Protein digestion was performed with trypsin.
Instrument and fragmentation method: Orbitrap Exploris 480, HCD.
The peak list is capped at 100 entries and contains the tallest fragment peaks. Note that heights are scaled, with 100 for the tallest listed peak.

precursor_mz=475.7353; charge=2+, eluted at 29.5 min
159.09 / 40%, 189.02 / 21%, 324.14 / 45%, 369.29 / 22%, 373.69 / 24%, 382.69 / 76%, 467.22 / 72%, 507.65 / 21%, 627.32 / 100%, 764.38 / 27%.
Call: WHSAFFR
Confidence: very likely, 85%
Mods: none
Molecular formula: C47H59N13O9
Calculated mass: 949.4559 Da
Mass error: +0.2 ppm
Backbone bonds with an ion: 2 of 6
Protein match: Protein Jade-1 (JADE1, Q6IE81)
Protein positions: 574-580
Observed mass: 949.456 Da
Residues whose order the peaks leave open: S3-R7
Annotated peaks:
159.09 → imm W
324.14 → b2
373.69 → y6-H2O^2+
382.69 → y6^2+
467.22 → parent-NH3^2+
627.32 → y5
764.38 → y6